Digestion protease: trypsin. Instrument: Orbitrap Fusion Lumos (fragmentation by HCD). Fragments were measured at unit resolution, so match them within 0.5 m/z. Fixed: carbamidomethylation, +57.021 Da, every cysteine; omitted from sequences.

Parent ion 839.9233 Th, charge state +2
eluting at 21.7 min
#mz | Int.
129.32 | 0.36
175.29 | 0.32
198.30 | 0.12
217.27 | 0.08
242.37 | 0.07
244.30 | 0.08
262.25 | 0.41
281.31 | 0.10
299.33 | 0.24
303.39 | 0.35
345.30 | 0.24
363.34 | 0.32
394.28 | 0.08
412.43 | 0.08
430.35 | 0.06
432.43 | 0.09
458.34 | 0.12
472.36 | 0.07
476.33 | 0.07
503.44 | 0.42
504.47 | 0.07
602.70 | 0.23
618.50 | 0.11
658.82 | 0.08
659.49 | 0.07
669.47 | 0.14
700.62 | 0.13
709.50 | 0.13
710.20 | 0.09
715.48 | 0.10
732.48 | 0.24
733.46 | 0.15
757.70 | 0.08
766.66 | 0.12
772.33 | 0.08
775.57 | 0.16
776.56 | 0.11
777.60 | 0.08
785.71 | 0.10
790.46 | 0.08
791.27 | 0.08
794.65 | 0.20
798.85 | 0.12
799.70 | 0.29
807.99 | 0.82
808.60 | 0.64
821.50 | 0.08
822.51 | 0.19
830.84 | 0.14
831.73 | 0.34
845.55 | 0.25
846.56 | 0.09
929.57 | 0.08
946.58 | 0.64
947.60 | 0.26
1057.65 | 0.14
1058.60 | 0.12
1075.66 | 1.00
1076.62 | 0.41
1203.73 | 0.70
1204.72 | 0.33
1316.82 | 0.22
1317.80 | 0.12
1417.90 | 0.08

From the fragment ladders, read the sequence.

The precursor, m/z 839.9233 with charge state 2+, has neutral mass 1677.832 Da.

y ions: C-terminus first, starting mass water plus a proton (19.018):
y1 175.29: +156.27 = R
y2 303.39: +128.10 = K/Q
y3 432.43: +129.04 = E
y4 503.44: +71.01 = A
y5 618.50: +115.06 = D
y6 732.48: +113.98 = N
y7 845.55: +113.07 = L/I
y8 946.58: +101.03 = T
y9 1075.66: +129.08 = E
y10 1203.73: +128.07 = K/Q
y11 1316.82: +113.09 = L/I
y12 1417.90: +101.08 = T
Whole peptide (MH+) minus the last y ion: 260.94 = a gap, perhaps C(+57.02) + T, or F + N, or M(+15.99) + N

Stepping through the b ions from the N-terminus, beginning from a proton (1.007):
b2 262.25: +261.24 = a gap, perhaps C(+57.02) + T, or F + N, or M(+15.99) + N
b3 363.34: +101.09 = T
b4 476.33: +112.99 = L/I
b6 733.46: +257.13 = a gap, perhaps A + W, or C(+57.02) + P, or E + K/Q, or R + T

Combined: [261.24]TL(K/Q)ETLNDAE(K/Q)R. These steps give only the mass of each gap. Any L could be I.

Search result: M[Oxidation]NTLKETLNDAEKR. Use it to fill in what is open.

Gap 261.24 -> M[Oxidation]N (261.078)
The peptide's calculated mass is 1677.836 Da.

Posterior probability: 99%
Annotation:
175.29,y1+
303.39,y2+
432.43,y3+
503.44,y4+
618.50,y5+
732.48,y6+
845.55,y7+
946.58,y8+
1075.66,y9+
1203.73,y10+
602.70,y10++
1316.82,y11+
1417.90,y12+
709.50,y12++
766.66,y13++
262.25,b2+
363.34,b3+
476.33,b4+
733.46,b6+
1057.65,y9-H2O+
700.62,y12-H2O++
757.70,y13-H2O++
244.30,b2-H2O+
345.30,b3-H2O+
458.34,b4-H2O+
715.48,b6-H2O+ or y6-NH3+
830.84,precursor-H2O++
504.47,y4+ isotope
846.56,y7+ isotope
1076.62,y9+ isotope
1204.72,y10+ isotope
1317.80,y11+ isotope